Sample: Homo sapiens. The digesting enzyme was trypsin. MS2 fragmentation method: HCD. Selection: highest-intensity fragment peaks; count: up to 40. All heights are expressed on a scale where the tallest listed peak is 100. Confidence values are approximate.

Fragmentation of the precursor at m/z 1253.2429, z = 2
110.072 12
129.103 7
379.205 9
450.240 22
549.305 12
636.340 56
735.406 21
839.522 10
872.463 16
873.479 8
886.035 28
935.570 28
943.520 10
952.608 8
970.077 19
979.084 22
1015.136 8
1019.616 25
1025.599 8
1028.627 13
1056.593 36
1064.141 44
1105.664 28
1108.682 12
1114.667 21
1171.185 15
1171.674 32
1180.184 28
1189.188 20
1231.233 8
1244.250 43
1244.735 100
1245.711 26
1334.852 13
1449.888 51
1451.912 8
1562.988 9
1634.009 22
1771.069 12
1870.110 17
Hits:
- VVKELNRLGVLIDLAHVSVATMK (99%)
Modifications: none | Chemical formula: C112H197N31O31S | Theoretical neutral mass: 2504.4512 Da | Precursor mass error: +8.0 ppm | Matched intensity: 91% | Taxon: Homo sapiens | Precursor neutral mass: 2504.471 Da
Labelled peaks:
- y3, 379.205
- y4, 450.240
- y5, 549.305
- y6, 636.340
- y7, 735.406
- y8, 872.463
- y9, 943.520
- y10, 1056.593
- y19++, 1025.599
- b7, 839.522
- b8, 952.608
- b10, 1108.682
- b12, 1334.852
- b13, 1449.888
- b14, 1562.988
- b15, 1634.009
- b16, 1771.069
- b16++, 886.035
- b17, 1870.110
- b17++, 935.570
- b18++, 979.084
- b19++, 1028.627
- b20++, 1064.141
- b21++, 1114.667
- b22++, 1180.184
- y1-H2O, 129.103
- b18-H2O++, 970.077
- b19-H2O++, 1019.616
- b21-H2O++, 1105.664
- b22-H2O++, 1171.185
- b22-NH3++, 1171.674
- precursor-H2O++, 1244.250
- precursor-NH3++, 1244.735
- imm(H), 110.072